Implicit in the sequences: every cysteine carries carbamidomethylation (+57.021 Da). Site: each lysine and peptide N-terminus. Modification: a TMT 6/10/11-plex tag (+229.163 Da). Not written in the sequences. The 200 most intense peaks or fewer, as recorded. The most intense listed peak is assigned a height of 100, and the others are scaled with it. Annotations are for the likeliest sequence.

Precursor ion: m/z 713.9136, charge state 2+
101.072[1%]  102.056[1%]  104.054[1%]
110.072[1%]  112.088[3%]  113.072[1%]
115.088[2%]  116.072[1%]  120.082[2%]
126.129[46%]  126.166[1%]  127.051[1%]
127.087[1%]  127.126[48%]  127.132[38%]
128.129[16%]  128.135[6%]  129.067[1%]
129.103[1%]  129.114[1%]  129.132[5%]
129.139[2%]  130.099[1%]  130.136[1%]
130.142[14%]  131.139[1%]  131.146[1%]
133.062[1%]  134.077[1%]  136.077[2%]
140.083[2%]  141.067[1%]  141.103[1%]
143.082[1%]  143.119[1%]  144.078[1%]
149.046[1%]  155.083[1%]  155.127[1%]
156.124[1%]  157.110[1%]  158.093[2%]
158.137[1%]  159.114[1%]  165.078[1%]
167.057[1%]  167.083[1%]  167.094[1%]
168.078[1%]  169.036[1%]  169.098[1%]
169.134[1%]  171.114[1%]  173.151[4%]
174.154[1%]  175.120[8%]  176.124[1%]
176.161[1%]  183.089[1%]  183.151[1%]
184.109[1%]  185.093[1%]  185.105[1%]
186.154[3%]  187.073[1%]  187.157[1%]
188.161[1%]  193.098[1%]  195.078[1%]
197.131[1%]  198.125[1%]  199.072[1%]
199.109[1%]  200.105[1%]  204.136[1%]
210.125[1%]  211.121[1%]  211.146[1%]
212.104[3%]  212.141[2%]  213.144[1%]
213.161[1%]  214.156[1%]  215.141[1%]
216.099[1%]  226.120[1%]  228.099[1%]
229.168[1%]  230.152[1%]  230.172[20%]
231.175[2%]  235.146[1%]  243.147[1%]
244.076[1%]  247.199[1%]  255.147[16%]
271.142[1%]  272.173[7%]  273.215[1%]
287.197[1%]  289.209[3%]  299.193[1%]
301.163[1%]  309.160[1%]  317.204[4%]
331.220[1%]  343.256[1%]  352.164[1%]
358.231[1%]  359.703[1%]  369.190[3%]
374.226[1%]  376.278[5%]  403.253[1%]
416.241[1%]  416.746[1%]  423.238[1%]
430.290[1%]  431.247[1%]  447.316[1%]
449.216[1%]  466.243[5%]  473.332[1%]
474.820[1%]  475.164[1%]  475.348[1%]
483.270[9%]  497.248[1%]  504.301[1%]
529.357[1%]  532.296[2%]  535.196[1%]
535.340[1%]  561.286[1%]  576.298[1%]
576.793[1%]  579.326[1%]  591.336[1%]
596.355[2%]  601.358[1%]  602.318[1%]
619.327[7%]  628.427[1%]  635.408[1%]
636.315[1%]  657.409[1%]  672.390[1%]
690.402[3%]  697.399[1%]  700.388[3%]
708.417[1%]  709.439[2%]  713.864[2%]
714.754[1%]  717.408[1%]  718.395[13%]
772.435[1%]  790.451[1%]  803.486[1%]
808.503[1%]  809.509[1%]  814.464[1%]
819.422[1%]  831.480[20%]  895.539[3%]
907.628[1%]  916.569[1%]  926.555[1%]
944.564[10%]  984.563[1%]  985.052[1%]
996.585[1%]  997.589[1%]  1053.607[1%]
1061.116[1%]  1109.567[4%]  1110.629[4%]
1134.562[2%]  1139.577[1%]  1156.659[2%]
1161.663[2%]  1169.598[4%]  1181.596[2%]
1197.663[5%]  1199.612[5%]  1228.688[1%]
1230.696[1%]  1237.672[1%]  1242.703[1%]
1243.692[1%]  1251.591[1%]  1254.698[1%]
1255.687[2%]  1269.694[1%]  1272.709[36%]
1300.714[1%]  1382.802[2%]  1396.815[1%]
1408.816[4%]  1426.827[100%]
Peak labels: 175.120 is y1 +R, 272.173 is y2 +P, 483.270 is y4 +PN, 596.355 is y5 +I, 709.439 is y6 +L, 808.503 is y7 +V, 895.539 is y8 +S, 996.585 is y9 +T, 1053.607 is y10 +G, 1110.629 is y11 +G, 317.204 is b1 +S, 374.226 is b2 +G, 431.247 is b3 +G, 532.296 is b4 +T, 619.327 is b5 +S, 718.395 is b6 +V, 831.480 is b7 +L, 944.564 is b8 +I, 157.110 is y1-18, 158.093 is y1-17, 255.147 is y2-17, 369.190 is y3-17, 466.243 is y4-17, 579.326 is y5-17, 700.388 is b6-18, 926.555 is b8-18, 289.209 is a1, 403.253 is a3, 504.301 is a4, 591.336 is a5, 690.402 is a6, 803.486 is a7, 916.569 is a8, 1426.827 is parent, 216.099 is GGT internal, 112.088 is imm R-17, 129.114 is imm R, 230.172 is cleaved tag, 126.129 is tag reporter, 127.126 is tag reporter, 127.132 is tag reporter, 128.129 is tag reporter, 128.135 is tag reporter, 129.132 is tag reporter, 129.139 is tag reporter, 130.136 is tag reporter, 130.142 is tag reporter, 131.139 is tag reporter, 131.146 is tag reporter, 176.124 is y1 M+1, 231.175 is cleaved tag M+1
Putative IDs:
1. SGGTSVLIPNPR | 0.99
Precursor error: -1.1 ppm; Share of listed intensity explained: 73%; Cleavages seen: 10 of 11; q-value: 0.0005; Source protein: Long-chain-fatty-acid--CoA ligase (fadD3, Q0K6K9); Residues: 278-289; Organism: Cupriavidus necator; Measured neutral mass: 1425.813 Da; Order not shown by the fragments: P9-N10

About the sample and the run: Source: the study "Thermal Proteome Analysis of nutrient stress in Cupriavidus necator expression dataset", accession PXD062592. Origin (species): Cupriavidus necator H16. Recorded for this sample: strain: H16; material: cells. Proteolysis: trypsin. For these measurements the instrument was Q Exactive. Fragments with a clear isotope pattern were recalculated as singly charged ions.